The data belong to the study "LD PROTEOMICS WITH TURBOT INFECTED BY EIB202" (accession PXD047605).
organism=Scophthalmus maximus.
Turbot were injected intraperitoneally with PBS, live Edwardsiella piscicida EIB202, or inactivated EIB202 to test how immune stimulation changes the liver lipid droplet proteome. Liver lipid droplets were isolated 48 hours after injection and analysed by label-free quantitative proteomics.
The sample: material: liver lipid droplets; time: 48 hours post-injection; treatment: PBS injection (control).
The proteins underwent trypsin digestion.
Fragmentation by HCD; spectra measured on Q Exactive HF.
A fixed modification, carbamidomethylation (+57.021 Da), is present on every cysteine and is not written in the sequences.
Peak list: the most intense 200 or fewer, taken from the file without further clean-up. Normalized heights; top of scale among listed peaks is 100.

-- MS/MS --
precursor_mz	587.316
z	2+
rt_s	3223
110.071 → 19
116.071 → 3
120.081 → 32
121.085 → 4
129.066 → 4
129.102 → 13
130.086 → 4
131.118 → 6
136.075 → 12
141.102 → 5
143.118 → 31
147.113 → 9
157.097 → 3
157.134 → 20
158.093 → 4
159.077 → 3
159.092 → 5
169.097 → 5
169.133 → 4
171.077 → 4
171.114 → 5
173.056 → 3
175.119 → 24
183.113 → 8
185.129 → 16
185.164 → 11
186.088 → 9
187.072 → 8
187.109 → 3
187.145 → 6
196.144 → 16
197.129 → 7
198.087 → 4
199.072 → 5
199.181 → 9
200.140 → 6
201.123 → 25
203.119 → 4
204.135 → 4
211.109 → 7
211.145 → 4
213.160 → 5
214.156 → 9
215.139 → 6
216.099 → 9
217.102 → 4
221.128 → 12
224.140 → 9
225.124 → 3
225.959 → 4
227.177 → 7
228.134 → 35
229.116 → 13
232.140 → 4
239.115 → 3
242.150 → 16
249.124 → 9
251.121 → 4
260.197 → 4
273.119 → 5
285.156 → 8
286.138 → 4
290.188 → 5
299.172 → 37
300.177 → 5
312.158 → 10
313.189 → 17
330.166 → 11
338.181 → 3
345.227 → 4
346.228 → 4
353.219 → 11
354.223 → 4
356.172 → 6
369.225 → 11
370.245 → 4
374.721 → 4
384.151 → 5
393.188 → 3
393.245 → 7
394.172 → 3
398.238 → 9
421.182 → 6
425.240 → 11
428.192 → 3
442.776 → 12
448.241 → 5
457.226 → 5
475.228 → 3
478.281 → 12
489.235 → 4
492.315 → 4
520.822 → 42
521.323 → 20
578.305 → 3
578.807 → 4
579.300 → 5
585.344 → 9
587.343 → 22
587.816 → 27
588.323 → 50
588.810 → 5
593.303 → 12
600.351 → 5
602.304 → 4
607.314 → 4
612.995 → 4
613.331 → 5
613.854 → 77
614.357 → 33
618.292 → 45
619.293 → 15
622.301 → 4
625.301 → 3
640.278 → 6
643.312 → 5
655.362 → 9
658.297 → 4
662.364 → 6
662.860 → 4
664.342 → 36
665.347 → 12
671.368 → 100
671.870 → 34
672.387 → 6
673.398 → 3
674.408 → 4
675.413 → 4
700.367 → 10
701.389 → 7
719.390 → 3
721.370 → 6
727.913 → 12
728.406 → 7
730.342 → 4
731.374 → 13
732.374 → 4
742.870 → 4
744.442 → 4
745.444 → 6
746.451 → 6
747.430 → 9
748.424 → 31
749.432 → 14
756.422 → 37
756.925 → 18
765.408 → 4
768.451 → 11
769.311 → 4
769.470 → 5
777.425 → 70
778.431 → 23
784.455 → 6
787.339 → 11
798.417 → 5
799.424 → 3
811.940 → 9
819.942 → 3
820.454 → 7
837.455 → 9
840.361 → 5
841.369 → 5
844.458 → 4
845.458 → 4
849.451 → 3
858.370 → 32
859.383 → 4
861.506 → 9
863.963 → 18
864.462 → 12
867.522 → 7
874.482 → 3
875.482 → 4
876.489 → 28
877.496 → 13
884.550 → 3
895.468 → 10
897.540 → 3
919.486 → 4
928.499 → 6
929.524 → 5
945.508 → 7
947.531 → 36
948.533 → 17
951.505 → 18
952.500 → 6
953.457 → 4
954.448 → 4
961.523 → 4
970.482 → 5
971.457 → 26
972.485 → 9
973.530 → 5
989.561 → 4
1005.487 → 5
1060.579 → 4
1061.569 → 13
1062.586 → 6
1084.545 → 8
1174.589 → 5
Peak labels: y1+ +K 147.113 | y2+ +G 204.135 | y6+ 618.292 | y7+ +L 731.374 | y8+ +L 844.458 | y9+ +T 945.508 | b2+ +DL 229.116 | b3+ +T 330.166 | b9+ 970.482 | y1-H2O+ 129.102 | y1-NH3+ 130.086 | y2-NH3+ 187.109 | b2-H2O+ 211.109 | b3-H2O+ 312.158 | b4-H2O+ 425.240 | a2+ 201.123 | prec-H2O++ 578.305 | prec-H2O++ isotope 578.807 | y6+ isotope 619.293 | y7+ isotope 732.374 | y8+ isotope 845.458
Suggested sequence: DLTLLPGMEGK (prob. 90%)
Molecular formula: C51H88N12O17S
Monoisotopic mass: 1172.6111 Da
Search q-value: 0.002
Observed mass: 1172.617 Da
Probable second peptide in the scan: INAVLADFVGR [z=2] - y1+ 175.119 | b2+ 228.134 | y2+ 232.140 | b3+ 299.172 | b4+ 398.238 | y5+ 593.303 | y6+ 664.342 | y7+ 777.425 | y8+ 876.489 | y9+ 947.531 | y10+ 1061.569